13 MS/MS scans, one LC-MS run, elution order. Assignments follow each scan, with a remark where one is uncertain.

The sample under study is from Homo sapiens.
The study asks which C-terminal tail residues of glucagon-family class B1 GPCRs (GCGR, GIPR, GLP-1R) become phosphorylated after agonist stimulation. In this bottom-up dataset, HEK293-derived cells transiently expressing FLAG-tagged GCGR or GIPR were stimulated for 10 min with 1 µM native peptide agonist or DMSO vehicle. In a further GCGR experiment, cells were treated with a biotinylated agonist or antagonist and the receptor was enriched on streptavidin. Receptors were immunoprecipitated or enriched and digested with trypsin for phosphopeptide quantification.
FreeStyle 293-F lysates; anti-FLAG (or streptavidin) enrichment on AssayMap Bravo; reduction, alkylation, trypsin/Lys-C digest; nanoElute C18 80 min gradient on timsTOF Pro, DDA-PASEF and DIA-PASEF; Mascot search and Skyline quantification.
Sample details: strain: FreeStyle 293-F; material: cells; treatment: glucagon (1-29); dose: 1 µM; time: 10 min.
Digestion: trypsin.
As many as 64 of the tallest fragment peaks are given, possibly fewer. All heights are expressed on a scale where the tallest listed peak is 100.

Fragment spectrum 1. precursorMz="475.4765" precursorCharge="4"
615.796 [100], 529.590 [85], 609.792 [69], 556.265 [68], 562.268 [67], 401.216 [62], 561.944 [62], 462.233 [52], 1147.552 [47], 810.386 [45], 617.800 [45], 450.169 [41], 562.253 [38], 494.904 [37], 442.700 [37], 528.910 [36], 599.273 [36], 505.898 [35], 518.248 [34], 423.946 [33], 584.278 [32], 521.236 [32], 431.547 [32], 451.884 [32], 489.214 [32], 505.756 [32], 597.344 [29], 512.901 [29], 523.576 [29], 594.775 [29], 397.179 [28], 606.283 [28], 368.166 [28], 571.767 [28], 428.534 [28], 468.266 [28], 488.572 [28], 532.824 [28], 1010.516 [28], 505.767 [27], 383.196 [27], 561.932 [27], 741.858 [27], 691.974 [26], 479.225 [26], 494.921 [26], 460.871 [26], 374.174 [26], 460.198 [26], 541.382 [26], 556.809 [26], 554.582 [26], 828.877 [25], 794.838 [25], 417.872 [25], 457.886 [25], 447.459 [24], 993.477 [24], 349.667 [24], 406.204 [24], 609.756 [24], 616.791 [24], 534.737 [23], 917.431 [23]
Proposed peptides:
* NTPSQHSHSIQH[Carbamidomethyl]SPER	70%
Fragment matches: {"y13+++": 529.590, "y3+": 401.216, "y7++": 462.233, "y9+": 1147.552, "y6+": 810.386, "y10++": 617.800, "y8++": 505.756, "y6-NH3++": 397.179, "y8+": 1010.516, "y9+++": 383.196, "y14+++": 561.932, "y12-NH3++": 741.858, "y11+++": 457.886, "y8-NH3+": 993.477}

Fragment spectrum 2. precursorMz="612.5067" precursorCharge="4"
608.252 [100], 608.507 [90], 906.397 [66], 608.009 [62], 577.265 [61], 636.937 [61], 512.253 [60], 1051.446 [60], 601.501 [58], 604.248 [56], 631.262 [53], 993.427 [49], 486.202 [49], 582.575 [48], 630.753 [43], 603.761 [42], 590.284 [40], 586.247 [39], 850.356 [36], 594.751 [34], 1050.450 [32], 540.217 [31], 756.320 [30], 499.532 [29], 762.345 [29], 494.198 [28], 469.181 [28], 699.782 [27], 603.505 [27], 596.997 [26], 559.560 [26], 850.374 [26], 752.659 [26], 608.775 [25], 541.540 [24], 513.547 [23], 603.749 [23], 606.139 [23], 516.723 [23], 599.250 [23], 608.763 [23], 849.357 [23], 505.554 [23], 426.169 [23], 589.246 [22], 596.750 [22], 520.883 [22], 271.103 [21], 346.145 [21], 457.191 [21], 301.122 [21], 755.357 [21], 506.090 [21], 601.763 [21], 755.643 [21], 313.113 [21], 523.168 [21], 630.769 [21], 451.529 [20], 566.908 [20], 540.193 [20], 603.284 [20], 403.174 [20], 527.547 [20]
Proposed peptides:
* [Carbamidomethyl]-HGSGSGHSSSHGQHGSGSSYSYSR	20%
* H[Carbamidomethyl]GSGSGHSSSHGQHGSGSSYSYSR	10%
The site of the modification is ambiguous.
Fragment matches under the best match: {"precursor-NH3++++": 608.252, "precursor-NH3++++ iso1": 608.507, "y8+": 906.397, "precursor-H2O++++": 608.009, "y4+": 512.253, "y9+": 993.427, "b13++": 630.753, "y10+": 1050.450, "b6+": 540.217, "y6+": 762.345, "y10-H2O++": 516.723, "precursor-NH3++++ iso2": 608.763, "b9++": 426.169}

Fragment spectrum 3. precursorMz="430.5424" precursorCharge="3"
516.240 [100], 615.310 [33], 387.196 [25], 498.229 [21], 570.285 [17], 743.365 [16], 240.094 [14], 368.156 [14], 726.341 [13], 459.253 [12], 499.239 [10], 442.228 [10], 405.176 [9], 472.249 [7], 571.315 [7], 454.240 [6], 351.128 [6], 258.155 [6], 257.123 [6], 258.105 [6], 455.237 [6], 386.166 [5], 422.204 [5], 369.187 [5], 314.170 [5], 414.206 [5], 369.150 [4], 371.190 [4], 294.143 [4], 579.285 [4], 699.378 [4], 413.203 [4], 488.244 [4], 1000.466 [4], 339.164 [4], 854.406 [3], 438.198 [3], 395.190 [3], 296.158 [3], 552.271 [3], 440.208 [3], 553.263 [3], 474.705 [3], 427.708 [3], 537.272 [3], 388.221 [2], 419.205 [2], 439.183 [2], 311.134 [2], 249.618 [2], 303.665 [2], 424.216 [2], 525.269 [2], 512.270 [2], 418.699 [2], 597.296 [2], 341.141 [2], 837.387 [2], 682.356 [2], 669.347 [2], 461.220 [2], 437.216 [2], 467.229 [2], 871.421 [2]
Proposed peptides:
* ALEQQVEEM[Carbamidomethyl]R	20%
* ALEQQVEE[Carbamidomethyl]MR	10%
* ALEQQVE[Carbamidomethyl]EMR	10%
The site of the modification is ambiguous.
Fragment matches under the best match: {"b5+": 570.285, "b4+": 442.228, "b3+": 314.170, "b3-H2O+": 296.158, "b5-H2O+": 552.271, "b5-NH3+": 553.263, "y4++": 311.134, "b4-H2O+": 424.216, "b6+": 669.347}

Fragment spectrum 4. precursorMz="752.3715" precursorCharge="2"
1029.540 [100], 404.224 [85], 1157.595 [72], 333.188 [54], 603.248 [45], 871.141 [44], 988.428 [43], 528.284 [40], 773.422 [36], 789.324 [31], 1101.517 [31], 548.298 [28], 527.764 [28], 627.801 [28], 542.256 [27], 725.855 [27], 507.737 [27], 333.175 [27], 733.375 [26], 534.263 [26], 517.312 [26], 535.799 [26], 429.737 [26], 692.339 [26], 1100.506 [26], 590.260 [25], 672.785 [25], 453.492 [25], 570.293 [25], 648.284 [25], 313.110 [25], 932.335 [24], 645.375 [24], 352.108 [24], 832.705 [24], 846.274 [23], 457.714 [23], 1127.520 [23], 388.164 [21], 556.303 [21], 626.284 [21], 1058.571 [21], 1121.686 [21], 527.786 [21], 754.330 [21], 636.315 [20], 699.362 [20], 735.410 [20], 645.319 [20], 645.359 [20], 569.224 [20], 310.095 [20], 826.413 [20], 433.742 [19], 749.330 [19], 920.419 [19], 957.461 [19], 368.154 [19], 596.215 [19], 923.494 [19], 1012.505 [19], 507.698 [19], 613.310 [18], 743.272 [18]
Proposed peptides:
* [Carbamidomethyl]-ASMQQQQQLASAR	70%
Fragment matches: {"y9+": 1029.540, "y4+": 404.224, "y10+": 1157.595, "y3+": 333.188, "b5+": 603.248, "y7+": 773.422, "b9+ iso1": 1101.517, "y5+": 517.312, "b9+": 1100.506, "y10-H2O++": 570.293, "y6+": 645.375, "internal-MQQ": 388.164, "y11-NH3++": 636.315, "y9-NH3+": 1012.505}

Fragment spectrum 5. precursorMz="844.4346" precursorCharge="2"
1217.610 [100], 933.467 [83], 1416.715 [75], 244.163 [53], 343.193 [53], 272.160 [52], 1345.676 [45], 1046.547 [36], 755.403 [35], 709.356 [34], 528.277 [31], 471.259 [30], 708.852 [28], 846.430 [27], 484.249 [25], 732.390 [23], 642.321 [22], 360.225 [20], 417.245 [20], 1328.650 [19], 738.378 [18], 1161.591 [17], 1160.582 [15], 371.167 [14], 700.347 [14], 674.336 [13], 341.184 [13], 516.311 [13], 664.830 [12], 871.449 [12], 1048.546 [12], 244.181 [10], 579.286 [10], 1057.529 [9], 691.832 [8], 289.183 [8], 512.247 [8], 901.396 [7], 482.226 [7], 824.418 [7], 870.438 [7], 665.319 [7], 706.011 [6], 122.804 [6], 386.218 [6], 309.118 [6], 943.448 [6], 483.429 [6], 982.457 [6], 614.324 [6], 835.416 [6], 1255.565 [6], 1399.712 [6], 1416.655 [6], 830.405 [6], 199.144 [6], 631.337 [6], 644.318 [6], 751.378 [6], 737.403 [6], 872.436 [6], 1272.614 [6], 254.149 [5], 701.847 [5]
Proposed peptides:
* [Carbamidomethyl]-TIAQGNLSNTDVQAAK	30%
Fragment matches: {"y12+": 1217.610, "y9+": 933.467, "y14+": 1416.715, "a2+": 244.163, "b3+": 343.193, "b2+": 272.160, "y13+": 1345.676, "y10+": 1046.547, "b7+": 755.403, "y14++ iso1": 709.356, "b5+": 528.277, "b4+": 471.259, "y14++": 708.852, "y8+": 846.430, "y7+": 732.390, "b6+": 642.321, "y4+": 417.245, "y13-NH3+": 1328.650, "b7-NH3+": 738.378, "y11+ iso1": 1161.591, "y11+": 1160.582, "internal-AQGN": 371.167, "y14-NH3++": 700.347, "y5+": 516.311, "y13-NH3++": 664.830, "b10+": 1057.529, "y3+": 289.183, "b8-H2O+": 824.418, "y6-NH3+": 614.324, "precursor-H2O++": 835.416, "y6+": 631.337, "b7-H2O+": 737.403, "b2-H2O+": 254.149}

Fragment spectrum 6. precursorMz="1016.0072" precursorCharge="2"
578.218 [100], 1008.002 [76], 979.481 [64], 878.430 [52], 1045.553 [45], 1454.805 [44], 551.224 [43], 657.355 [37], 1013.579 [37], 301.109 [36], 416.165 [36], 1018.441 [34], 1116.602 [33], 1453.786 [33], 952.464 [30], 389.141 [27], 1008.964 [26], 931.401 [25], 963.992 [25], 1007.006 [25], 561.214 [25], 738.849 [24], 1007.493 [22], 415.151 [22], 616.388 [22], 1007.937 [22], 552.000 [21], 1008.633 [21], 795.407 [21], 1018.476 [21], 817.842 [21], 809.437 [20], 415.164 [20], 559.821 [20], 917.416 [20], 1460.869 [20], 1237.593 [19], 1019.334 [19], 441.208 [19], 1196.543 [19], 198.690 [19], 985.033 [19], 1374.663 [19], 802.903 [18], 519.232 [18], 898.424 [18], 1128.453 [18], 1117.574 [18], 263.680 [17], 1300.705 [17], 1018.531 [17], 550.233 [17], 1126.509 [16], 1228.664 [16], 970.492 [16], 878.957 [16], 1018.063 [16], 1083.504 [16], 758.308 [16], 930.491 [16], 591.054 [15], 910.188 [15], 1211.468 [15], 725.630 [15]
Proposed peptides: none found

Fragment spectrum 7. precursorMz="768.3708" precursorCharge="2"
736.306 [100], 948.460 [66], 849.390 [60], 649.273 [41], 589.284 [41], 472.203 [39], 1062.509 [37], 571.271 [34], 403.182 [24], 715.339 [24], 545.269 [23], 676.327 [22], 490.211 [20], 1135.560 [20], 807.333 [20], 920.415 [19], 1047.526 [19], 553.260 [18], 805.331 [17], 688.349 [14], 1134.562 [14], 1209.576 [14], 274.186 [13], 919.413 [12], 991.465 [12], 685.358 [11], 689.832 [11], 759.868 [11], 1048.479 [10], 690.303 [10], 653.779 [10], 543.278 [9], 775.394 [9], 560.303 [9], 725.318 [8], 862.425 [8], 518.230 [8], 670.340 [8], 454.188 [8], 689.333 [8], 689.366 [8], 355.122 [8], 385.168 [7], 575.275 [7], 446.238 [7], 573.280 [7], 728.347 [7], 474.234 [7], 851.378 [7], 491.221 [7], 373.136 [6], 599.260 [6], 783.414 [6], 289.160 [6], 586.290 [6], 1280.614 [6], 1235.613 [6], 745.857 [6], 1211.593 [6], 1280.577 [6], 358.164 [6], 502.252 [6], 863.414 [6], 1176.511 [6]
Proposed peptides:
* [Carbamidomethyl]-TPAFAESVTEGDVR	90%
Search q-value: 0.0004
Fragment matches: {"y10+": 1062.509, "b5+": 545.269, "y6+": 676.327, "y11+": 1209.576, "y2+": 274.186, "y9+": 991.465, "y13++ iso1": 689.832, "precursor-NH3++": 759.868, "y7+": 775.394, "y8+": 862.425, "y13++": 689.333, "y5+": 575.275, "y4+": 446.238, "b4+": 474.234, "y12+": 1280.614}

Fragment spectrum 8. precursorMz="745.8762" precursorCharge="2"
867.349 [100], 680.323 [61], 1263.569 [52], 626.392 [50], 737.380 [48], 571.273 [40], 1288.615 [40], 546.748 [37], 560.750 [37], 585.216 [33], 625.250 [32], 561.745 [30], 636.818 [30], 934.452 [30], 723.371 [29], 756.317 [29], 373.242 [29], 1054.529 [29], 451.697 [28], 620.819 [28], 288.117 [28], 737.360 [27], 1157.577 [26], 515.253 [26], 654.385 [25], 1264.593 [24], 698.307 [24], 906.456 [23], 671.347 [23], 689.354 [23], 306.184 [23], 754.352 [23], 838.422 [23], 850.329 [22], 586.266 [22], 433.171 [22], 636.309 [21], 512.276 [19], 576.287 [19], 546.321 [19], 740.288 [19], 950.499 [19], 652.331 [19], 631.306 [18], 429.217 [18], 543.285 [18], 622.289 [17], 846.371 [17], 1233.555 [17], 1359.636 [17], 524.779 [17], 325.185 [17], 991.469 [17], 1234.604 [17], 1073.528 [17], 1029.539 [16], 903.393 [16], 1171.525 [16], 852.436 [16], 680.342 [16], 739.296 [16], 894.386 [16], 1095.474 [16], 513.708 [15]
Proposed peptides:
* VKPAPDETSFSEAL	70%
Fragment matches: {"b13++": 680.323, "y12+": 1263.569, "b7+": 737.380, "b11-H2O++": 571.273, "b12+": 1288.615, "b10-H2O+": 1054.529, "internal-SEA": 288.117, "precursor-NH3++": 737.360, "y7+": 754.352, "b8+": 838.422, "b13+": 1359.636, "y10+": 1095.474}

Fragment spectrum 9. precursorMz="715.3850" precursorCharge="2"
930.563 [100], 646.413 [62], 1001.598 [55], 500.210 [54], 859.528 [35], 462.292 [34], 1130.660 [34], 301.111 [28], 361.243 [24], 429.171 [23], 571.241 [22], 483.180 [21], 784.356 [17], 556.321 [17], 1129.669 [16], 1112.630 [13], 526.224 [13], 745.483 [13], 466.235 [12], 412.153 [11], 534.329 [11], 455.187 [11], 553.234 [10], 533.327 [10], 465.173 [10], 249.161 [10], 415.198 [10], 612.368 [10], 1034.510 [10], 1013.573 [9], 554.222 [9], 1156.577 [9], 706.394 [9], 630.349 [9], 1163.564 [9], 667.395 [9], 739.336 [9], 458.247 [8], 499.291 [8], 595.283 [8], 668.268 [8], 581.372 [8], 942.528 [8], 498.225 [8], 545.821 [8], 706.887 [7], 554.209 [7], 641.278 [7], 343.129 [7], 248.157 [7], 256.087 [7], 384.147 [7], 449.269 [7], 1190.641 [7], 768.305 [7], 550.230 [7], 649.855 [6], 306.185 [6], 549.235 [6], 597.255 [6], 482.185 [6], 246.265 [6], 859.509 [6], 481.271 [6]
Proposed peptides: not identified

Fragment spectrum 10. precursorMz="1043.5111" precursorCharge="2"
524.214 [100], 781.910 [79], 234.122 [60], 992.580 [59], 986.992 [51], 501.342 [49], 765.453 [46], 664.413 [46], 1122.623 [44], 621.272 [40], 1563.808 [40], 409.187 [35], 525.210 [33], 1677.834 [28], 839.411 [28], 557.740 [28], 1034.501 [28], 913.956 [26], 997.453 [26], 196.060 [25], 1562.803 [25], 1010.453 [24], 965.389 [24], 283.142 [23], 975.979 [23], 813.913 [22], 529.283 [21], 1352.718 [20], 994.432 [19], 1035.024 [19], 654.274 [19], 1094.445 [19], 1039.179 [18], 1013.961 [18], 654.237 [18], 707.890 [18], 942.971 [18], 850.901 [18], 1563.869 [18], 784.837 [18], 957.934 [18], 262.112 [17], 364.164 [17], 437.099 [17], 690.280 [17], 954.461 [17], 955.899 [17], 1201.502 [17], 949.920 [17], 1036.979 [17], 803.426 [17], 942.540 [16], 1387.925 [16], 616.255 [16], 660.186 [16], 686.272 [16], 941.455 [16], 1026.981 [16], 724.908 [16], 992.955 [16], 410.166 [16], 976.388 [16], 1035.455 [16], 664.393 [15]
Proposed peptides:
* [Carbamidomethyl]-GFFDPNTEENLTYLQLK	70%
Fragment matches: {"b4+": 524.214, "y13++": 781.910, "a2+": 234.122, "y8+": 992.580, "y4+": 501.342, "y6+": 765.453, "b5+": 621.272, "y13+ iso1": 1563.808, "b3+": 409.187, "y14+": 1677.834, "y14++": 839.411, "precursor-H2O++": 1034.501, "y13+": 1562.803, "b8+": 965.389, "b9+": 1094.445, "y5+": 664.393}

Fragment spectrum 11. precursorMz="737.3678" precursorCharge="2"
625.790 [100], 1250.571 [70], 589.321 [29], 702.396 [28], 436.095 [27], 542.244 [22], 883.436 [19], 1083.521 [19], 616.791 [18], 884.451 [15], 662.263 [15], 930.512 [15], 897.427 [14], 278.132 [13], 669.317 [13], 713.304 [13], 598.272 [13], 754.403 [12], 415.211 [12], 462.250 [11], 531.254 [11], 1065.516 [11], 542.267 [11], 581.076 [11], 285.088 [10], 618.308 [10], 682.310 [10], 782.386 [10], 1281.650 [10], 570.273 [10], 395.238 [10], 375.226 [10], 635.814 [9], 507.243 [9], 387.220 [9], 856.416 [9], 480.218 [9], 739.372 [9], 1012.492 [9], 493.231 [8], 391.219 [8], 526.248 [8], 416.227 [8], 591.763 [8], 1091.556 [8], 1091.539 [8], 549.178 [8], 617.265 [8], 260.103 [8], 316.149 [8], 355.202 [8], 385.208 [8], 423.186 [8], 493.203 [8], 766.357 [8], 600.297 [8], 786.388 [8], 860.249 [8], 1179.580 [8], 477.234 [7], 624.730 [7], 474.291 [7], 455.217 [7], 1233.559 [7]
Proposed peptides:
* VSLDPELEEALTSA	85%
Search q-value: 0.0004
Fragment matches: {"b8+": 883.436, "b10+": 1083.521, "y3+": 278.132, "b7+": 754.403, "b4+": 415.211, "y5+": 462.250, "b10-H2O+": 1065.516, "a4+": 387.220, "b9+": 1012.492, "y4+": 391.219}

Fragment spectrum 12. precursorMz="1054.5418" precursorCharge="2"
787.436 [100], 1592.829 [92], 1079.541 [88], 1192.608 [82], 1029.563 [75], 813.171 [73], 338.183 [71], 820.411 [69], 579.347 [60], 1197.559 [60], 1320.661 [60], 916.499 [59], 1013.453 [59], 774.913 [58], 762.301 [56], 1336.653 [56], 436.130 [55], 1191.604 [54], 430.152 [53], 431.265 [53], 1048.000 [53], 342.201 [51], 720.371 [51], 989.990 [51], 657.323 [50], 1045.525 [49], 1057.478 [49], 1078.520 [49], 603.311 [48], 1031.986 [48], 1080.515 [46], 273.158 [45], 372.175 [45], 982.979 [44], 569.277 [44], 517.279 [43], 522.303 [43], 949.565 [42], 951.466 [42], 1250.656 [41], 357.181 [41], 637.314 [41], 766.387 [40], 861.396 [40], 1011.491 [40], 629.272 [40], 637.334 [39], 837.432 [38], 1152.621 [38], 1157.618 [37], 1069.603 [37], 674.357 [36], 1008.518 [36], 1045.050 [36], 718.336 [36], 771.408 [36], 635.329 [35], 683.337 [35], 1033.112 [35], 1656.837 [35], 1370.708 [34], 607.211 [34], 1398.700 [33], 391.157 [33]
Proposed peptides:
* AVFDQIIELQNAQDAIYR selected as M+1	90%
Fragment matches: {"b7+": 787.436, "y10+ iso1": 1192.608, "b9+": 1029.563, "y2+": 338.183, "y11+": 1320.661, "y10+": 1191.604, "b6-NH3+": 657.323, "precursor-NH3++": 1045.525, "y9+": 1078.520, "y4+": 522.303, "y5+": 637.334, "b10+": 1157.618, "b6+": 674.357, "precursor-H2O++": 1045.050, "b15+": 1656.837}

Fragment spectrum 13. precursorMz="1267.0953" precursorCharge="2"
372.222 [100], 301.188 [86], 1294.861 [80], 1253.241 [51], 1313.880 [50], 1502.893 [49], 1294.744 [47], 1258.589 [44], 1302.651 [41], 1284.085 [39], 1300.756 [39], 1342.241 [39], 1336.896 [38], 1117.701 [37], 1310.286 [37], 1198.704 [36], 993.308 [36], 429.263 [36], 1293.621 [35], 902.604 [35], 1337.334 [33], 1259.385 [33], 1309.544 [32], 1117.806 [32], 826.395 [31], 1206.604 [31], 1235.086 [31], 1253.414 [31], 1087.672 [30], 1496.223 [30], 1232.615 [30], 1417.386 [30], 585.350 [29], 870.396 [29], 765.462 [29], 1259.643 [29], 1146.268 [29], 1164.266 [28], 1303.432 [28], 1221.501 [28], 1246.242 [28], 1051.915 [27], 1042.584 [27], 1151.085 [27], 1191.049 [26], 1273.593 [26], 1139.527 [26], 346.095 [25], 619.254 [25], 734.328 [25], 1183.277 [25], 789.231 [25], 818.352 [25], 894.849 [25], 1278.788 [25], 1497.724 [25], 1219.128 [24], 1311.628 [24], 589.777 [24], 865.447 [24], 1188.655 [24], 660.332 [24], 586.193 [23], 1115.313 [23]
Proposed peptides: unidentified